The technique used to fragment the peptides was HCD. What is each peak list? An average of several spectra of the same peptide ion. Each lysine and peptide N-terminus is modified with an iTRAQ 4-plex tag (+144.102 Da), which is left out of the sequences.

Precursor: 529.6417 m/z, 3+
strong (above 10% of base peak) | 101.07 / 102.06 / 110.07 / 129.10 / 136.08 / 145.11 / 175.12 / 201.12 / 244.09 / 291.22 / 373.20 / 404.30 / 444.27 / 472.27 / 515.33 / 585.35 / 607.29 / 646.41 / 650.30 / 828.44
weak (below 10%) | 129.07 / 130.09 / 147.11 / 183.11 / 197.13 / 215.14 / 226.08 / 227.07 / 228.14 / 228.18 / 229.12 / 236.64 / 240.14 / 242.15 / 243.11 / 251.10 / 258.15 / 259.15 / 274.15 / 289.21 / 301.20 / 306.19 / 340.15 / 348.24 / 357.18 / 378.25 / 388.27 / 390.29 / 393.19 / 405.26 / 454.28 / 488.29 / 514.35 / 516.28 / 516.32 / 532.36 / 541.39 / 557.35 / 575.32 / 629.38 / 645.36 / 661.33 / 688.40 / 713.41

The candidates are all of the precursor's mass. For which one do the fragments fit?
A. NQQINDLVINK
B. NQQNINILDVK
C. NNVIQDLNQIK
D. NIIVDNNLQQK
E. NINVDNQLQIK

NNVIQDLNQIK, candidate C.

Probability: 99%
Peak identities: y_1 at 291.22 | b_3 at 472.27 | y_2 at 404.30 | b_4 at 585.35 | b_2 at 373.20 | b_6 at 828.44 | tag ion at 145.11 | a_3 at 444.27 | y_4 at 646.41 | int(QD) at 244.09 | y_3-NH3 at 515.33 | immonium Q at 101.07 | int(DL-CO) at 201.12 | y_4-NH3 at 629.38 | b_1 at 259.15 | int(NQ) at 243.11 | b_5 at 713.41 | int(IQD) at 357.18 | int(LN) at 228.14 | y_3 at 532.36 | y_3-H2O at 514.35 | int(DL) at 229.12 | a_4 at 557.35 | int(IQ) at 242.15